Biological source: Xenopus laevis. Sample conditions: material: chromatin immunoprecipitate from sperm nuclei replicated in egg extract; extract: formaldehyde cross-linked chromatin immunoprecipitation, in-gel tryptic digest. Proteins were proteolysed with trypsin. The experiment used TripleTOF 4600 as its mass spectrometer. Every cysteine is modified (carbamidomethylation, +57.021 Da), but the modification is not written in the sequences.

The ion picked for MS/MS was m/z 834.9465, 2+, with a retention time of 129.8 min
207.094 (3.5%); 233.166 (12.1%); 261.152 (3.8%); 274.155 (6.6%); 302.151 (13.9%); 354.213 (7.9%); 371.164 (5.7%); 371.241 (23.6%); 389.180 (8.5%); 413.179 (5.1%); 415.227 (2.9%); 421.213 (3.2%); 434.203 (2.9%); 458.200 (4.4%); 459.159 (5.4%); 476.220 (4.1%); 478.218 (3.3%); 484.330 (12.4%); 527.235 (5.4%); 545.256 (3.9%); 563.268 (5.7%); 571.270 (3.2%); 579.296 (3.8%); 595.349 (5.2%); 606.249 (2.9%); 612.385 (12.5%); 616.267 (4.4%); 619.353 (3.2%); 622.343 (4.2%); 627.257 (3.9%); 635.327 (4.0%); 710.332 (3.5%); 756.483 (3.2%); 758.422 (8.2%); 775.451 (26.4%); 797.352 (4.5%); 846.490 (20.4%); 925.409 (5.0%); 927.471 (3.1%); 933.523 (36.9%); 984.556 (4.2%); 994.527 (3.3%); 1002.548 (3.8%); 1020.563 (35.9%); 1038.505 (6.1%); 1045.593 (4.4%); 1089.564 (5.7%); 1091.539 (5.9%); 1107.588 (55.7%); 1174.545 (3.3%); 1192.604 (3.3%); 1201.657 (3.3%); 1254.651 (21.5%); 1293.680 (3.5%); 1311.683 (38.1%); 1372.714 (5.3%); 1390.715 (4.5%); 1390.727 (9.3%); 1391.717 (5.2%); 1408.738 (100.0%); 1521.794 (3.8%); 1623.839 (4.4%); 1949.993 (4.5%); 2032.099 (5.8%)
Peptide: FLPGFSSSAYQLPVR, near certain
Backbone bonds with an ion: 12 of 14; Protein's organism: Xenopus laevis; Measured neutral mass: 1667.878 Da
Assignments: [(371.241, "y3"), (484.330, "y4"), (612.385, "y5"), (775.451, "y6"), (846.490, "y7"), (933.523, "y8"), (1020.563, "y9"), (1107.588, "y10"), (1254.651, "y11"), (1311.683, "y12"), (1408.738, "y13"), (1521.794, "y14"), (354.213, "y3-NH3"), (595.349, "y5-NH3"), (758.422, "y6-NH3"), (415.227, "y7-NH3++"), (1002.548, "y9-H2O"), (1089.564, "y10-H2O"), (1293.680, "y12-H2O"), (1390.715, "y13-H2O"), (1391.717, "y13-NH3"), (233.166, "a2"), (302.151, "int. PGF"), (476.220, "int. PGFSS")]